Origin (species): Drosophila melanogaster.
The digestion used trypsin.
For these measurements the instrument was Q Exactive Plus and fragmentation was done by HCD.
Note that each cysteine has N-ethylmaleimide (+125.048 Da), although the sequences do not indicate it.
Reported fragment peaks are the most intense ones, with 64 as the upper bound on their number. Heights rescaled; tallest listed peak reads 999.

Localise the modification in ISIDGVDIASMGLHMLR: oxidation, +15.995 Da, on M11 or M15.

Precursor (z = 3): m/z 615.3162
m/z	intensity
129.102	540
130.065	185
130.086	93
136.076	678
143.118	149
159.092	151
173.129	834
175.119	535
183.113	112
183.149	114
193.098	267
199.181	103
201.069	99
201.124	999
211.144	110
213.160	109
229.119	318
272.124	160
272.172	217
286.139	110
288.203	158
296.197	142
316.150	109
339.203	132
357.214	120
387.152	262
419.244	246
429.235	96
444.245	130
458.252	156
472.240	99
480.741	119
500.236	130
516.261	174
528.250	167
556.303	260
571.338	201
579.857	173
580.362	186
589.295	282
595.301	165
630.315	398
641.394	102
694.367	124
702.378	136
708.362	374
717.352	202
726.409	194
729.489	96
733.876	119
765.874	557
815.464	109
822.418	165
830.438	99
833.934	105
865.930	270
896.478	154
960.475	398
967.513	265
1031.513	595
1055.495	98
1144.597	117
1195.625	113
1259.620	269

M11 is the site: ISIDGVDIASM(+15.99)GLHMLR. M11 accounts for y3 at 419.244, y4 at 556.303 and y6 at 726.409, which M15 cannot do.

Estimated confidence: secure
Explained peaks: 175.119 is y1 +R | 288.203 is y2 +L | 419.244 is y3 +M | 556.303 is y4 +H | 726.409 is y6 +GL | 960.475 is y8 +SM(+15.99) | 480.741 is y8^2 | 1031.513 is y9 +A | 516.261 is y9^2 | 1144.597 is y10 +I | 1259.620 is y11 +D | 630.315 is y11^2 | 708.362 is y13^2 +GV | 765.874 is y14^2 +D | 822.418 is y15^2 +I | 865.930 is y16^2 +S | 201.124 is b2 +IS | 429.235 is b4 +ID | 896.478 is y8-64 | 967.513 is y9-64 | 1195.625 is y11-64 | 733.876 is y14-64^2 | 833.934 is y16-64^2 | 183.113 is b2-18 | 296.197 is b3-18 | 173.129 is a2 | 229.119 is int. ID | 272.124 is int. DGV | 286.139 is int. IDG | 316.150 is int. SID | 387.152 is int. DGVD